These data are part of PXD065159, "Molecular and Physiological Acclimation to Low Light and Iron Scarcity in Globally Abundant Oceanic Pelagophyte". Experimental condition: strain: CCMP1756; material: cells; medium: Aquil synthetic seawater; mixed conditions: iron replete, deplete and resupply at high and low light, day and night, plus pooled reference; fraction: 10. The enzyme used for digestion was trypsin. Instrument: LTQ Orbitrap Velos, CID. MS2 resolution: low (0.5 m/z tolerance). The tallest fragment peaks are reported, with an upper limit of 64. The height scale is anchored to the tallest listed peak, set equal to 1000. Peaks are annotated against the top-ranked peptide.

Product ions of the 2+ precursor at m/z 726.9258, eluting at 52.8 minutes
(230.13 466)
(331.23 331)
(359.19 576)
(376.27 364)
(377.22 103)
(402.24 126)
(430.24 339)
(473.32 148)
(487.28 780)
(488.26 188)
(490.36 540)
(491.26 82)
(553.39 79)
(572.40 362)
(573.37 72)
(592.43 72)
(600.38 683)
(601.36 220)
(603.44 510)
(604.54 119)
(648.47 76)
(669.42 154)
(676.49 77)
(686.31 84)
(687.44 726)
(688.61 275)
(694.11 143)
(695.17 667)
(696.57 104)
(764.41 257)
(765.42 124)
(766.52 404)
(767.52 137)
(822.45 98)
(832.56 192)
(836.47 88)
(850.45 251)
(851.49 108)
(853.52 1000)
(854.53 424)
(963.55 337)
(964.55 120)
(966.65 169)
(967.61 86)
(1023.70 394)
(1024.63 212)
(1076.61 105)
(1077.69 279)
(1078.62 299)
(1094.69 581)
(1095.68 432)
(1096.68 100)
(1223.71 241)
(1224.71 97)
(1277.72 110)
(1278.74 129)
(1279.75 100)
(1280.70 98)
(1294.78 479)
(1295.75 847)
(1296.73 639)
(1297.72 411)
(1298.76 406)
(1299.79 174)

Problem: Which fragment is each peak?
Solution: {"853.52": "y(5)", "487.28": "b(3)", "687.44": "b(5)", "600.38": "b(4)", "1094.69": "y(8)", "359.19": "b(1)", "490.36": "y(2)", "603.44": "y(3)", "1095.68": "y(8) M+1", "854.53": "y(5) M+1", "766.52": "y(4)", "1023.70": "y(7)", "376.27": "y(1)", "430.24": "b(2)", "963.55": "b(7)", "331.23": "a(1)", "1077.69": "b(8)", "688.61": "b(5) M+1", "850.45": "b(6)", "601.36": "b(4) M+1", "1024.63": "y(7) M+1", "832.56": "b(6)-H2O", "488.26": "b(3) M+1", "966.65": "y(6)", "669.42": "b(5)-H2O", "473.32": "y(2)-NH3", "767.52": "y(4) M+1", "402.24": "a(2)", "964.55": "b(7) M+1", "604.54": "y(3) M+1", "851.49": "b(6) M+1", "1076.61": "y(8)-H2O", "377.22": "y(1) M+1", "822.45": "a(6)", "836.47": "y(5)-NH3", "967.61": "y(6) M+1", "491.26": "y(2) M+1"}

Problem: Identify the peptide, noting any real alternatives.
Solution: [TMT6plex]-EAGISYLNK[TMT6plex]
Match confidence: high, 99%

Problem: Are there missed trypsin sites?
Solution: There are none.

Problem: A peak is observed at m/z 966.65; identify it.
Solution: That peak, m/z 966.65, is y(6): the last 6 residues (ISYLNK), charge 1+.